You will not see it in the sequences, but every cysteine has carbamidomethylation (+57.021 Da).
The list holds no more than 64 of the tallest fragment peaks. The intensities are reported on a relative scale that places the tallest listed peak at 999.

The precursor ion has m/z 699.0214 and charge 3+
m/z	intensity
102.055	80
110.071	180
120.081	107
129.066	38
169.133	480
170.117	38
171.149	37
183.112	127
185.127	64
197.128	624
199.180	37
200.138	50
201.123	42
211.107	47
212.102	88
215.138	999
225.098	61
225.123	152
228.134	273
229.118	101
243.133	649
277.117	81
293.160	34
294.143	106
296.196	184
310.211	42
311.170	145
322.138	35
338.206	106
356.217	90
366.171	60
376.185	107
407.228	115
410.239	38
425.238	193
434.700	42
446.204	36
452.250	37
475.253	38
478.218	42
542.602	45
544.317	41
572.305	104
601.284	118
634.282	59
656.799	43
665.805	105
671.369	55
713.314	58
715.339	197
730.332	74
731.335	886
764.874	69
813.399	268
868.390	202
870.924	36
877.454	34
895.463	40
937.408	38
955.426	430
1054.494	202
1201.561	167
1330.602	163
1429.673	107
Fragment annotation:
185.127 → y1 +R(+10)
446.204 → y3 +TC
634.282 → y5 +ST
731.335 → y6 +P
366.171 → y6(2+)
868.390 → y7 +H
434.700 → y7(2+)
955.426 → y8 +S
478.218 → y8(2+)
1054.494 → y9 +V
1201.561 → y10 +F
601.284 → y10(2+)
1330.602 → y11 +E
665.805 → y11(2+)
1429.673 → y12 +V
715.339 → y12(2+)
764.874 → y13(2+) +V
813.399 → y14(2+) +P
243.133 → b2 +EL
356.217 → b3 +L
937.408 → y8-18
656.799 → y11-18(2+)
225.123 → b2-18
338.206 → b3-18
452.250 → b4-18
102.055 → a1
215.138 → a2
169.133 → internal-PV-28
197.128 → internal-PV
200.138 → internal-LN-28
201.123 → internal-VE-28
211.107 → internal-VE-18
212.102 → internal-NP
225.098 → internal-SH
228.134 → internal-LN
229.118 → internal-VE
277.117 → internal-EF
296.196 → internal-PVV
311.170 → internal-NPV
376.185 → internal-VEF
410.239 → internal-NPVV
425.238 → internal-PVVE
475.253 → internal-VVEF
572.305 → internal-PVVEF
671.369 → internal-PVVEFV
110.071 → Imm-H
120.081 → Imm-F
Likeliest peptide: ELLNPVVEFVSHPSTTCR(+10) (0.99)
PTMs: a heavy SILAC label on R18
Elemental formula: C85[13C]6H145N21[15N]4O29S
Calculated monoisotopic mass: 2094.0443 Da
Bond coverage: 14 of 17
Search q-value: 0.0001
Protein match: DNA-dependent protein kinase catalytic subunit (PRKDC, P78527)

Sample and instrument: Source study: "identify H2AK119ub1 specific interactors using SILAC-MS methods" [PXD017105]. The sample comes from Homo sapiens. Sample conditions: strain: HEK293T; material: nuclear extract pull-down; extract: mononucleosome pull-down, in-gel digest; bait: H2AK119ub1 mononucleosome and unmodified H2A mononucleosome mixed. Digestion enzyme: trypsin. Which instrument and fragmentation? Q Exactive and HCD.